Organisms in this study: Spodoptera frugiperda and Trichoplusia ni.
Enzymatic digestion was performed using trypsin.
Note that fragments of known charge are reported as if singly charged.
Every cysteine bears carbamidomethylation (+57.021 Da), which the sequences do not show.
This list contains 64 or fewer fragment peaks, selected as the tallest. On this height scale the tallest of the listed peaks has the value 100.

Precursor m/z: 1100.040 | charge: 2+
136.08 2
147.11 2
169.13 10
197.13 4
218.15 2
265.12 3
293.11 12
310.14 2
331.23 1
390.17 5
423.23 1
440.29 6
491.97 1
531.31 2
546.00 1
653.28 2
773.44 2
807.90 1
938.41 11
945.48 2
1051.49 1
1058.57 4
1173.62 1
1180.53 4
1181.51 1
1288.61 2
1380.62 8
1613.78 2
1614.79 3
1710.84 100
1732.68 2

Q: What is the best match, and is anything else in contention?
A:
- YEPVPPDIDDLGDIEAELAK [secure, 99%]

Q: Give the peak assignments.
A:
- 1710.84: y16
- 293.11: b2
- 169.13: int. PV-CO
- 390.17: b3
- 197.13: int. PV
- 1058.57: y10
- 265.12: a2
- 1614.79: y15 M+1
- 1613.78: y15
- 653.28: int. PPDIDD
- 136.08: immonium Y
- 945.48: y9
- 531.31: y5
- 773.44: y7
- 310.14: int. PPD
- 218.15: y2
- 147.11: y1
- 423.23: int. EPVP
- 331.23: y3

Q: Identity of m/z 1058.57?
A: m/z 1058.57 is assigned as y10, that is, the last 10 residues (LGDIEAELAK), charge 1+.

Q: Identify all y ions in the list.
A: y1, y2, y3, y5, y7, y9, y10, y15 and y16.

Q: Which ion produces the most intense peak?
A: At m/z 1710.84 the ion is y16, which denotes the last 16 residues (PPDIDDLGDIEAELAK), charge 1+.

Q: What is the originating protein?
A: Protein piccolo-like (LOC113493897, A0A7E5VHF1, Trichoplusia ni), residues 1265 to 1284.